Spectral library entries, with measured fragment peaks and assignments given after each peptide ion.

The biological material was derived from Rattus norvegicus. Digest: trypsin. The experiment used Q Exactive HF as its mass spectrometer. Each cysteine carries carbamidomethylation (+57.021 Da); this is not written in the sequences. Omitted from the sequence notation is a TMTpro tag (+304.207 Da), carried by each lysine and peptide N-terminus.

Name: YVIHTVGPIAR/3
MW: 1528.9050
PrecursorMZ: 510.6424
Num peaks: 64
110.071 100 imm H
120.081 3
136.076 4 imm Y
155.081 4 int. GP
158.092 3 y1-NH3+
173.128 3
175.119 13 y1+
183.149 4
193.108 2
221.103 2 int. HT-H2O
229.129 3 y2-NH3+
230.170 2
239.114 5 int. HT
251.150 2 int. IH
268.166 2 int. GPI
305.214 4 tag ion
323.225 5
339.202 2 int. GPIA
348.257 2
439.265 2 y4-NH3+
440.284 6 a1+
451.320 5
456.293 7 y4+
468.278 35 b1+
496.288 6 y5-NH3+
513.314 29 y5+
539.351 7 a2+
566.340 2
567.346 64 b2+
595.356 2 y6-NH3+
612.383 36 y6+
616.368 2
652.435 6 a3+
669.404 5 b10-H2O++
680.430 63 b3+
695.420 3 y7-H2O+
713.431 60 y7+
723.415 7
817.489 11 b4+
832.478 25 y8-H2O+
850.489 29 y8+
872.532 5
874.510 4
900.526 10 b5-H2O+
918.537 7 b5+
923.580 3
945.562 7 y9-H2O+
963.573 8 y9+
971.600 6
1027.627 5
1044.632 4 y10-H2O+
1056.616 3 b7-H2O+
1062.642 5 y10+
1074.627 3 b7+
1093.686 7
1206.771 3
1341.817 3
1351.760 2
1355.777 3
1389.871 8
1502.955 4
1511.902 12
1520.776 2
1805.909 6
Probability: 0.99